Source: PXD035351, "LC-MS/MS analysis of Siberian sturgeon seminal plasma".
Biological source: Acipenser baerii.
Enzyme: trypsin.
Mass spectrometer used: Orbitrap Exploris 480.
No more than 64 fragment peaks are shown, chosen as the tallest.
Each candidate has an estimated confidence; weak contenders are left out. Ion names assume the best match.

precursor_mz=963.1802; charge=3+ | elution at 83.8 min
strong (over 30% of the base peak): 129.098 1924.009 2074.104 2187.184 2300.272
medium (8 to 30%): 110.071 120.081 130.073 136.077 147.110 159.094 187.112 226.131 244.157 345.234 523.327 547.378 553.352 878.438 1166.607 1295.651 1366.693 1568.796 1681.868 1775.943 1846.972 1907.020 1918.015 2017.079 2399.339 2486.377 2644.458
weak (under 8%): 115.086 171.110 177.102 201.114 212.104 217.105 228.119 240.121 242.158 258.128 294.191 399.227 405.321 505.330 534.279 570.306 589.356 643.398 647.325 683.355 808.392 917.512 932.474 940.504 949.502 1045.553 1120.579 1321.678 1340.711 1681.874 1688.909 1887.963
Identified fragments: y8 = 917.512, y15 = 1688.909, y16 = 1775.943, y17 = 1846.972, y18 = 1918.015, y19 = 2017.079, y20 = 2074.104, y21 = 2187.184, y22 = 2300.272, y23 = 2399.339, y24 = 2486.377, y26 = 2644.458, b7-H2O = 683.355, imm F = 120.081, imm W = 159.094
Interpretation: GWGTSVIIGVAASGQEISTRPFQLVTGR (0.90)
Calculated monoisotopic mass: 2886.5352 Da
Error: -5.7 ppm
Explained intensity: 45%
Bonds covered: 12 of 27
Source protein: S-(hydroxymethyl)glutathione dehydrogenase (AOXY_G2608, A0AAD8LSN6)